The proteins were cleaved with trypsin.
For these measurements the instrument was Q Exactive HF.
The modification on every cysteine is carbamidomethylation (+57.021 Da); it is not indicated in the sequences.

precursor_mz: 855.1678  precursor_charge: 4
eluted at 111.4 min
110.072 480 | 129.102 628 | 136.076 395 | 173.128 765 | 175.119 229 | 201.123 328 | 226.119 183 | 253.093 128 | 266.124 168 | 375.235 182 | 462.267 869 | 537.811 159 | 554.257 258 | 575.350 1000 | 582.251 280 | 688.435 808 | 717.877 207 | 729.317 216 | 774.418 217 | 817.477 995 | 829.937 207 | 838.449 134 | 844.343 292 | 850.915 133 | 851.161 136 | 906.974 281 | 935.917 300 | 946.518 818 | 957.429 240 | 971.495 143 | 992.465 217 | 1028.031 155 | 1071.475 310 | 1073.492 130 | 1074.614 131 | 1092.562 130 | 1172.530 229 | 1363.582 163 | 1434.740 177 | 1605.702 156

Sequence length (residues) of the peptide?
Residue count: 29.

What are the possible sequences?
SIEDHFDINYELEHQISGTDKEELLSSIR, firm, 99%

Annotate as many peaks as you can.
y_1 at 175.119 | y_3 at 375.235 | y_4 at 462.267 | y_5 at 575.350 | y_6 at 688.435 | y_7 at 817.477 | y_8 at 946.518 | y_9 at 1074.614 | y_9²⁺ at 537.811 | y_13 at 1434.740 | y_13²⁺ at 717.877 | y_14²⁺ at 774.418 | y_15²⁺ at 838.449 | y_16²⁺ at 906.974 | y_17²⁺ at 971.495 | y_18²⁺ at 1028.031 | y_19²⁺ at 1092.562 | b_2 at 201.123 | b_5 at 582.251 | b_6 at 729.317 | b_7 at 844.343 | b_8 at 957.429 | b_9 at 1071.475 | b_11 at 1363.582 | b_13 at 1605.702 | b_15²⁺ at 935.917 | b_16²⁺ at 992.465 | b_20²⁺ at 1172.530 | y_15-NH3²⁺ at 829.937 | a_2 at 173.128 | a_5 at 554.257 | parent-NH3⁴⁺ at 850.915 | internal DH at 253.093 | internal HQ at 266.124 | imm H at 110.072 | imm Y at 136.076 | parent-NH3⁴⁺ 13C at 851.161

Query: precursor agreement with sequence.
m/z (calc) = 855.1666; error = +1.4 ppm.

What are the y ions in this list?
y1, y3, y4, y5, y6, y7, y8, y9, y13, y14, y15, y16, y17, y18 and y19.

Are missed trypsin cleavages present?
1, C-terminal to K21.